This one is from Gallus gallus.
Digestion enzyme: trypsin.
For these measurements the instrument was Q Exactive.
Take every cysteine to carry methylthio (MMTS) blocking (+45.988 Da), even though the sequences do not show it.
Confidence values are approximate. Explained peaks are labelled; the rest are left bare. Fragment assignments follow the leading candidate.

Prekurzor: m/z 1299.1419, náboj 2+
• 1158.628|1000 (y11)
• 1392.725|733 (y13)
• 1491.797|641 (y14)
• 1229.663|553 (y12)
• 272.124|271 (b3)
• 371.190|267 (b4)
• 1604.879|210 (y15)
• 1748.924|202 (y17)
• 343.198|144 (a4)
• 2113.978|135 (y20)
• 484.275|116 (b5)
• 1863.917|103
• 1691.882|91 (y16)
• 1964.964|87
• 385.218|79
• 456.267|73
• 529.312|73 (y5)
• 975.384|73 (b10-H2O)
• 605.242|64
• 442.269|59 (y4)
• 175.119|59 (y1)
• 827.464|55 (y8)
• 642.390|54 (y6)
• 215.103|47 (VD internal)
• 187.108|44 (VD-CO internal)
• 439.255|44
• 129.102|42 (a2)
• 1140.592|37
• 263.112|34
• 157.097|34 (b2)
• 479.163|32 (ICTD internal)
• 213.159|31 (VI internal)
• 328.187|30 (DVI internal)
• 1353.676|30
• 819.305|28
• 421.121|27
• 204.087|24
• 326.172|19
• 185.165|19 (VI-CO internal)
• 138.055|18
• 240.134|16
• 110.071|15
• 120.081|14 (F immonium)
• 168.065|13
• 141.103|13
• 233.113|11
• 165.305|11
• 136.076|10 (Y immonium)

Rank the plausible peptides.
GVDVICTDGSIVYAPFSGQLSGPIR, almost certain

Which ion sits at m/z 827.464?
At m/z 827.464 the ion is y8, which denotes the last 8 residues (GQLSGPIR), charge 1+.

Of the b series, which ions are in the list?
b2, b3, b4 and b5.